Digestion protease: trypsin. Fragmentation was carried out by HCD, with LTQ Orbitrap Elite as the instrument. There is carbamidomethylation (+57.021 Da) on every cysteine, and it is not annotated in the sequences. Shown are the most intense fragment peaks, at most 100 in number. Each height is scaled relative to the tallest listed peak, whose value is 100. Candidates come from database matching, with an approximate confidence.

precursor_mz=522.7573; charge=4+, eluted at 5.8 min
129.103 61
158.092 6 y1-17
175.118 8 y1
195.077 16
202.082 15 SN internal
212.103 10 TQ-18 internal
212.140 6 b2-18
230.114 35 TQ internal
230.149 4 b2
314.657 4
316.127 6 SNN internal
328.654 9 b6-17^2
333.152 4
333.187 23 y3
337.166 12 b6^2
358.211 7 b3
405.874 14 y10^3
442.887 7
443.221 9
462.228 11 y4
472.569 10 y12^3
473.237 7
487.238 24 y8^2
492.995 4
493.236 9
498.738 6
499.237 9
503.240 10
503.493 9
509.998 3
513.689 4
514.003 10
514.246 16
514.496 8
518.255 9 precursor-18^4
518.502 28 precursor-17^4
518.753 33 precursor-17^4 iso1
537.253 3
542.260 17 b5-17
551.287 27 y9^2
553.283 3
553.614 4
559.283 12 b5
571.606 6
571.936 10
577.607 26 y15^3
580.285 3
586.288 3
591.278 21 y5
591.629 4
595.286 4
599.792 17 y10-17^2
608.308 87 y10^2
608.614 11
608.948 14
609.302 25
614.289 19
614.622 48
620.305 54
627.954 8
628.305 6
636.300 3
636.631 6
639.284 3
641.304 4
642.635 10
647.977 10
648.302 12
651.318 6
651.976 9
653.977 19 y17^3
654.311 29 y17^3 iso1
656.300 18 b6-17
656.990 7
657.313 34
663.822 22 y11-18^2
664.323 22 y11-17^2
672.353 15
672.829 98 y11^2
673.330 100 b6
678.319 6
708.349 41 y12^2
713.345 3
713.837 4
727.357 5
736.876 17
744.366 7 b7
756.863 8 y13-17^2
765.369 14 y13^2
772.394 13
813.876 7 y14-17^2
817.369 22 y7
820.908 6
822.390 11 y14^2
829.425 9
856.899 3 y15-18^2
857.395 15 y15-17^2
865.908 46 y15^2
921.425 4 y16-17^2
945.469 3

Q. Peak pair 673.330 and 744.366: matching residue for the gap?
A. With a residue mass of 71.037, alanine (A) matches the gap of 71.036.

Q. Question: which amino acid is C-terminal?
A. R, arginine.

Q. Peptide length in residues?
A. The peptide has 18 residues.

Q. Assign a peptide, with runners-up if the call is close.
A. {"KTQSNNAENKRPEEETGR": "very strong, 99%"}

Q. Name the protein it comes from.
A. Serine/threonine-protein kinase MARK2 (Mark2, Q05512), residues 425 to 442.

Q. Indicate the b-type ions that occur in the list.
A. b2, b3, b5, b6 and b7.